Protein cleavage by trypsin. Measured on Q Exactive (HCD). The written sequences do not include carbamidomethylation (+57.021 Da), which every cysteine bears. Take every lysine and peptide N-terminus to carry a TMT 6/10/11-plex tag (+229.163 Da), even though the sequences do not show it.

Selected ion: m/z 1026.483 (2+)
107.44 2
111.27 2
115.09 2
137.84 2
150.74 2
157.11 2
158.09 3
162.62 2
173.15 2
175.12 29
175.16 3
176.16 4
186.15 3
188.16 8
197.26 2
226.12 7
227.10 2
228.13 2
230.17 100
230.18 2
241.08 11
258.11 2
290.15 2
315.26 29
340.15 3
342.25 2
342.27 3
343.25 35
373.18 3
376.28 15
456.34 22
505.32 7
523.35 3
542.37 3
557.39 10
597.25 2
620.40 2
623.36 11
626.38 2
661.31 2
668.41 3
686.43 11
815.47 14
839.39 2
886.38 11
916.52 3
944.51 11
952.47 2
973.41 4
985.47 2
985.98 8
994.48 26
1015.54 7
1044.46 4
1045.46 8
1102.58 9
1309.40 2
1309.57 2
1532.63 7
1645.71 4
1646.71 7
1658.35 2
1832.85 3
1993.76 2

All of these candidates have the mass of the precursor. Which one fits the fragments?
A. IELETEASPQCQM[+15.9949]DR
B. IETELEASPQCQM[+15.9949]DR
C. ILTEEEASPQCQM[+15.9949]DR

(C)

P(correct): 99%
Fragment ions: 175.12 y1, 290.15 y2, 343.25 b1, 456.34 b2, 557.39 b3, 686.43 b4, 815.47 b5, 944.51 b6, 1102.58 b8, 157.11 y1-H2O, 158.09 y1-NH3, 373.18 y3-CH4SO, 886.38 y7-CH4SO, 973.41 y8-CH4SO, 1044.46 y9-CH4SO, 1532.63 y13-CH4SO, 1645.71 y14-CH4SO, 668.41 b4-H2O, 315.26 a1, 916.52 a6, 994.48 prec-CH4SO++, 230.17 tag ion, 1646.71 y14-CH4SO isotope